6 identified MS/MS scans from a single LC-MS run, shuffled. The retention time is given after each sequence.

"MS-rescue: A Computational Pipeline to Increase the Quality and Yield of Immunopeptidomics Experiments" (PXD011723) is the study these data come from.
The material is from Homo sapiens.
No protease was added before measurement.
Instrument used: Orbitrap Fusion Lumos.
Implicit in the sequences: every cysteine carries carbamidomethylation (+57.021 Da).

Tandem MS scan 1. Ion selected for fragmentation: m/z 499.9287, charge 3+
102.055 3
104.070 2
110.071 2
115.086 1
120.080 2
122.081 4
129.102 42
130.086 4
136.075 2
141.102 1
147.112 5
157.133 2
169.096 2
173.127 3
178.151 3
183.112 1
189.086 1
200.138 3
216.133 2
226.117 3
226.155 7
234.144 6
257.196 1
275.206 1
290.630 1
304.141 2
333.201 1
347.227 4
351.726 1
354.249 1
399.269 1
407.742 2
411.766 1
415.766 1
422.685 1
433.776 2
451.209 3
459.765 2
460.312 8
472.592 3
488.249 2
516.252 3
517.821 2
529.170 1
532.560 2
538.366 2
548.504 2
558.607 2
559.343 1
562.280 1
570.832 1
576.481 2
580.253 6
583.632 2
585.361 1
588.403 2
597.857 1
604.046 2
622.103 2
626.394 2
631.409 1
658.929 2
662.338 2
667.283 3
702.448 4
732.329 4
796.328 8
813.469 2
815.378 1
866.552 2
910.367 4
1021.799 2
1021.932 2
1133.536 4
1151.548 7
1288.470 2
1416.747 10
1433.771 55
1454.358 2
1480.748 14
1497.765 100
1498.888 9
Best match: RM[+15.9949]FESENKILSK
Assignment confidence: 0.99
Identified fragments:
- 102.055: immonium E
- 120.080: immonium F
- 129.102: y1-H2O
- 130.086: y1-NH3
- 147.112: y1
- 216.133: y2-H2O
- 234.144: y2
- 290.630: b4 2+
- 304.141: b2
- 347.227: y3
- 351.726: y6 2+
- 451.209: b3
- 459.765: y8 2+
- 460.312: y4
- 516.252: b4-CH4SO
- 580.253: b4
- 588.403: y5
- 662.338: y11-H2O 2+
- 667.283: b5
- 702.448: y6
- 732.329: b6-CH4SO
- 796.328: b6
- 813.469: y7-H2O
- 910.367: b7
- 1133.536: b9-H2O
- 1151.548: b9
- 1497.765: parent
Eluted at 33.2 min

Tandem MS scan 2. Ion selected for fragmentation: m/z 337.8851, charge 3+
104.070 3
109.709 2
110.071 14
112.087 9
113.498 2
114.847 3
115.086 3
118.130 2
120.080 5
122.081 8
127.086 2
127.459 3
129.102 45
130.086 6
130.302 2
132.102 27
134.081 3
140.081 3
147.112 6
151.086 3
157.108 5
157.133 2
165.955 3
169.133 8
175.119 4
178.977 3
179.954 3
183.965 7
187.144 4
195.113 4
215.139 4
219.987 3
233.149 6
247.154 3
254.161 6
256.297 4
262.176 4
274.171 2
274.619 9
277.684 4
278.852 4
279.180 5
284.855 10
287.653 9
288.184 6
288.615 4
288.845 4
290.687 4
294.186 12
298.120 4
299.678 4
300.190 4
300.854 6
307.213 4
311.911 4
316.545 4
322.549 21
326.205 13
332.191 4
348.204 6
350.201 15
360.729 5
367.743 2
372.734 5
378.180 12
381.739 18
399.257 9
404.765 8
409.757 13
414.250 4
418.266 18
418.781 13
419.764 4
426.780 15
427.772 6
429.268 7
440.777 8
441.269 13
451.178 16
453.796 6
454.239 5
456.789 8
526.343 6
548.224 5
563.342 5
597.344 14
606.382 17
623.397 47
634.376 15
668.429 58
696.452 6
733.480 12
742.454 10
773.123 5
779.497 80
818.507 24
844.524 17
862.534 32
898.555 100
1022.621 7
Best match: RPLRGAKTL
Assignment confidence: 0.99
Identified fragments:
- 112.087: immonium R-NH3
- 132.102: y1
- 175.119: b3-H2O 2+
- 215.139: y2-H2O
- 233.149: y2
- 254.161: b2
- 262.176: b4 2+
- 290.687: b5 2+
- 326.205: b6 2+
- 381.739: b7-NH3 2+
- 419.764: y8-NH3 2+
- 440.777: b8 2+
- 563.342: b5-NH3
- 623.397: internal PLRGAK
- 634.376: b6-NH3
- 779.497: b7
- 862.534: b8-H2O
Eluted at 25.4 min

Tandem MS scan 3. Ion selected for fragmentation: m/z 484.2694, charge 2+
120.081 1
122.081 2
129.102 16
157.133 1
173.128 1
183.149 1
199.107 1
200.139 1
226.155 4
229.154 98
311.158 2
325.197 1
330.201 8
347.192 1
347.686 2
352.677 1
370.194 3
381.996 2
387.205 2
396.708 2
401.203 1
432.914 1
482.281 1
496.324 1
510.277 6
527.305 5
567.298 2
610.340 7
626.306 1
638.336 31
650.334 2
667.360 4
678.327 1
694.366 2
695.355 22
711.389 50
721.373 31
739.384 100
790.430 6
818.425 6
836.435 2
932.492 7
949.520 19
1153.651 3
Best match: APRGGAQTPL
Assignment confidence: 0.99
Identified fragments:
- 199.107: internal TP
- 229.154: y2
- 311.158: b7-NH3 2+
- 325.197: b3
- 330.201: y3
- 370.194: b8 2+
- 482.281: a6
- 510.277: b6
- 567.298: internal PRGGAQ
- 610.340: a7
- 638.336: b7
- 711.389: a8
- 721.373: b8-H2O
- 739.384: b8
- 818.425: b9-H2O
- 836.435: b9
Eluted at 32.7 min

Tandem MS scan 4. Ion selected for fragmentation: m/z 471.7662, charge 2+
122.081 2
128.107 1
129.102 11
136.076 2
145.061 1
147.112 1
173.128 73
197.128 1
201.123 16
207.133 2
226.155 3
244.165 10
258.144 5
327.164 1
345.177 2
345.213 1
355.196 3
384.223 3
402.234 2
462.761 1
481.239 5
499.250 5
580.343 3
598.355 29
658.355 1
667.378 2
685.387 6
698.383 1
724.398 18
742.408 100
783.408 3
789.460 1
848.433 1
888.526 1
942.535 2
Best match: SIGSPVGTPK
Assignment confidence: 0.99
Identified fragments:
- 129.102: y1-H2O
- 145.061: internal GS
- 147.112: y1
- 173.128: a2
- 197.128: internal PV
- 201.123: b2
- 226.155: y2-H2O
- 244.165: y2
- 258.144: b3
- 327.164: b4-H2O
- 345.177: b4
- 345.213: y3
- 355.196: internal IGSP
- 384.223: y4-H2O
- 402.234: y4
- 462.761: parent-H2O 2+
- 580.343: y6-H2O
- 598.355: y6
- 667.378: y7-H2O
- 685.387: y7
- 724.398: y8-H2O
- 742.408: y8
Eluted at 37.9 min

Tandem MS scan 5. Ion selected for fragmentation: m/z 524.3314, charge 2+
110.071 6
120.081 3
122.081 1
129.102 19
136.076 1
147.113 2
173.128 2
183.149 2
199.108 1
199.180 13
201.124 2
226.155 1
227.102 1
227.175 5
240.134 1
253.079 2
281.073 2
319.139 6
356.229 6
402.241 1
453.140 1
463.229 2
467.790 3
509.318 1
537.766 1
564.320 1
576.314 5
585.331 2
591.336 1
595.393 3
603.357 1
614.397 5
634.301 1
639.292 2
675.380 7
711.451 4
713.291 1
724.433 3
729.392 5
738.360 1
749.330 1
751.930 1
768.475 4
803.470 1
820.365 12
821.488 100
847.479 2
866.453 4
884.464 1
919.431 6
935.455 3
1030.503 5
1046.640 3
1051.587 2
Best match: LLPEHVLVK
Assignment confidence: 0.99
Identified fragments:
- 110.071: immonium H
- 129.102: y1-H2O
- 147.113: y1
- 199.108: internal PE-CO
- 199.180: a2
- 227.102: internal PE
- 227.175: b2
- 402.241: y7-H2O 2+
- 463.229: internal PEHV
- 467.790: y8 2+
- 576.314: internal PEHVL
- 595.393: y5
- 675.380: internal PEHVLV
- 724.433: y6
- 803.470: y7-H2O
- 821.488: y7
Probably mixed in: KVADMALHY [z=2] - y2 319.139, y5 634.301, b7 729.392, y6 749.330, y7 820.365, b8 866.453, y8 919.431
Eluted at 47.0 min

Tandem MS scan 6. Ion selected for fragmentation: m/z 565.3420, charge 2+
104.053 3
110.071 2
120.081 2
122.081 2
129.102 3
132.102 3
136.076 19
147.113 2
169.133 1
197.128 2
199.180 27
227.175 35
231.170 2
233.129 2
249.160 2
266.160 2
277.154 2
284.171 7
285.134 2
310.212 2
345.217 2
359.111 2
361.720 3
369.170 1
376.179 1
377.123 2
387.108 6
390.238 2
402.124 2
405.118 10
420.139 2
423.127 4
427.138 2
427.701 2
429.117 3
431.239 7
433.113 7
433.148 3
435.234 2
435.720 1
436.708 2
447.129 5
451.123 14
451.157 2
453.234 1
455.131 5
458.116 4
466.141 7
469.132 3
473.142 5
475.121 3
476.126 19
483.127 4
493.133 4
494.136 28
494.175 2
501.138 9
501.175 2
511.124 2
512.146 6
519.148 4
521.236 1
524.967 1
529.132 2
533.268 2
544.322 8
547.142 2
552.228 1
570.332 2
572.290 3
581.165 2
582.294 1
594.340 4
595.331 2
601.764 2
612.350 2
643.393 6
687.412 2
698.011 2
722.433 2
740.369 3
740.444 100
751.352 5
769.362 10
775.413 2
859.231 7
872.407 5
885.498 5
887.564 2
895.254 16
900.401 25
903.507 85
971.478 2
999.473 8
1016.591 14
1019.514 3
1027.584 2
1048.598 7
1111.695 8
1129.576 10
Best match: ILYPVIFHK
Assignment confidence: 0.99
Identified fragments:
- 110.071: immonium H
- 120.081: immonium F
- 129.102: y1-H2O
- 136.076: immonium Y
- 147.113: y1
- 169.133: internal PV-CO
- 197.128: internal PV
- 199.180: a2
- 227.175: b2
- 249.160: internal LY-CO
- 266.160: y2-H2O
- 277.154: internal LY
- 284.171: y2
- 285.134: internal FH
- 310.212: internal PVI
- 390.238: b3
- 431.239: y3
- 544.322: y4
- 594.340: internal PVIFH
- 643.393: y5
- 740.444: y6
- 903.507: y7
- 1016.591: y8
Eluted at 63.2 min